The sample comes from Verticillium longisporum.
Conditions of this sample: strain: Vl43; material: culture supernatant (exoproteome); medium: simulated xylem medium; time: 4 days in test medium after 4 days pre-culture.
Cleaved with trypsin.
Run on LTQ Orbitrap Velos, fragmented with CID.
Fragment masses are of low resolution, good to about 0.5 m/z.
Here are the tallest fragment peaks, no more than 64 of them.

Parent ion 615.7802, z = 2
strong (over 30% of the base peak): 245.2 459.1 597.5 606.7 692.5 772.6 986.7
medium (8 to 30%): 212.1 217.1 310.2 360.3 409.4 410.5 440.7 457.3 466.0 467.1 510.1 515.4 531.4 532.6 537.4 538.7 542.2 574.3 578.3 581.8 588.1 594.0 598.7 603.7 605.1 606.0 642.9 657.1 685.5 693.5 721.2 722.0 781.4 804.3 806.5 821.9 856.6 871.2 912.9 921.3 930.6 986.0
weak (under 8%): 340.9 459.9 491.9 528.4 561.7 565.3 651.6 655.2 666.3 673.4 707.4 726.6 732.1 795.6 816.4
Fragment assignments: {"y2 +YK": 310.2, "y3 +V": 409.4, "y4 +T": 510.1, "y6 +DF": 772.6, "y8 +DV": 986.7, "b2 +DE": 245.2, "b3 +D": 360.3, "b4 +V": 459.1, "b5 +D": 574.3, "b6 +F": 721.2, "b8 +TV": 921.3, "b7-H2O": 804.3, "a2": 217.1, "precursor-H2O^2": 606.7}
Putative peptide: DEDVDFTVYK
Est. probability: 99%
Formula: C55H79N11O21
Precursor mass error: +0.5 ppm
Bonds covered: 7 of 9
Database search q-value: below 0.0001